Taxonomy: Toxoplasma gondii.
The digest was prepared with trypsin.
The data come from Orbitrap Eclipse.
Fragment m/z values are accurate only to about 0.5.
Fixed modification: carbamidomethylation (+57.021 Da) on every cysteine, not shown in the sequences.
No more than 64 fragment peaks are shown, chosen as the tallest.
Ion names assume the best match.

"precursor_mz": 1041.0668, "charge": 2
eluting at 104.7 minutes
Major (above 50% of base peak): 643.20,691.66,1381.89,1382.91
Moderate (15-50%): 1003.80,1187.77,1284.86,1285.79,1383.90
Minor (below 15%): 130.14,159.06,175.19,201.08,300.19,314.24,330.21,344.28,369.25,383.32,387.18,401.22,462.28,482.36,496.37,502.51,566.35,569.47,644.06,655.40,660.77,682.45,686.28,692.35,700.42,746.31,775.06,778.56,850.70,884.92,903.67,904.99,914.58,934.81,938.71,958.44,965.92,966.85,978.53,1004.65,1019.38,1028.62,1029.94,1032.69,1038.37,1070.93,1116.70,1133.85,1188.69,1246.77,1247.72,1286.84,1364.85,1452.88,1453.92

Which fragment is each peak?
175.19: y(1) +R | 778.56: y(6) | 1003.80: y(8) +PQ | 1187.77: y(10) +PS | 1284.86: y(11) +P | 643.20: y(11)²⁺ | 1381.89: y(12) +P | 691.66: y(12)²⁺ | 1452.88: y(13) +A | 300.19: b(2) +LW | 387.18: b(3) +S | 700.42: b(6) +LEA | 1364.85: y(12)-NH3 | 369.25: b(3)-H2O | 482.36: b(4)-H2O | 682.45: b(6)-H2O | 159.06: imm W | 1004.65: y(8) isotope | 1188.69: y(10) isotope | 1382.91: y(12) isotope | 1453.92: y(13) isotope

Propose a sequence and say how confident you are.
LWSLEAPPPSPQPVFFLR, near certain, 99%

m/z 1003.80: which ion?
Ion y(8) is the peak at m/z 1003.80: the last 8 residues (PQPVFFLR), charge 1+.

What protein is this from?
Uncharacterized protein (TGME49_286230, S8GGR3), residues 1260 to 1277.

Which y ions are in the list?
y1, y6, y8, y10, y11, y12 and y13.